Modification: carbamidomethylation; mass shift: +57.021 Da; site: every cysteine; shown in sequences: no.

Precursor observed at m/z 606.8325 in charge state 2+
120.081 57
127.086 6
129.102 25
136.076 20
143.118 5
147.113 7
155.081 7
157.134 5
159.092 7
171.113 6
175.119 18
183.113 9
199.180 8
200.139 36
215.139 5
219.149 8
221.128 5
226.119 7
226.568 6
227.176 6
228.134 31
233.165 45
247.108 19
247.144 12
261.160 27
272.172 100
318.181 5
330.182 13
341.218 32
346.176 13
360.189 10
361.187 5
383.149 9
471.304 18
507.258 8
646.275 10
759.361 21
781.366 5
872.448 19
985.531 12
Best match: NLLILSGDDPR (high, 99%)
PTMs: none
Precursor error: -0.5 ppm
From protein: Methylenetetrahydrofolate reductase (Ferpe_1824, H9UED2)
Protein positions: 100-110
Neutral mass: 1211.650 Da
Assigned peaks:
  175.119 y1
  199.180 int LL-CO
  200.139 a2
  227.176 int LL
  228.134 b2
  272.172 y2
  341.218 b3
  646.275 y6
  759.361 y7
  872.448 y8
  985.531 y9

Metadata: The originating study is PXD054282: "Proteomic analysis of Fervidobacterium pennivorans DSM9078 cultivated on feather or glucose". The sample was obtained from Fervidobacterium pennivorans DSM 9078. Sample conditions: strain: DSM 9078; genome: CP003260. Protease: trypsin. Measurements were performed with Orbitrap Exploris 480 as the instrument.